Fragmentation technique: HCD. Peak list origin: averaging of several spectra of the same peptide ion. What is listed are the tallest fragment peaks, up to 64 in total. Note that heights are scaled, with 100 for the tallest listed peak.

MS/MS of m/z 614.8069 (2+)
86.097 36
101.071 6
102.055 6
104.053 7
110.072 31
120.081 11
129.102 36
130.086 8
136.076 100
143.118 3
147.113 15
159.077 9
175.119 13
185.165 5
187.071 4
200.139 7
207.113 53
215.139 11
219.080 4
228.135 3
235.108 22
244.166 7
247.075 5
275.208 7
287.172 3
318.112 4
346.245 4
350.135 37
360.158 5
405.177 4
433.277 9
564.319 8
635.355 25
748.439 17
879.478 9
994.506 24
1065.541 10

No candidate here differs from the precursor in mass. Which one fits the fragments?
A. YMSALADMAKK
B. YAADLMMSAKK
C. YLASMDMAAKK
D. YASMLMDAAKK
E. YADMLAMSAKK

Final answer: E, YADMLAMSAKK.

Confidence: 99%
Ions assigned: [(86.097, "L/I immonium"), (104.053, "M immonium"), (129.102, "y_1-18"), (130.086, "y_1-17"), (136.076, "Y immonium"), (147.113, "y_1"), (159.077, "int. SA"), (187.071, "int. AD"), (200.139, "int. AK"), (207.113, "a_2"), (219.080, "int. MS"), (235.108, "b_2"), (247.075, "int. DM"), (275.208, "y_2"), (287.172, "int. SAK"), (318.112, "int. ADM"), (346.245, "y_3"), (350.135, "b_3"), (360.158, "int. DML"), (433.277, "y_4"), (564.319, "y_5"), (635.355, "y_6"), (748.439, "y_7"), (879.478, "y_8"), (994.506, "y_9"), (1065.541, "y_10")]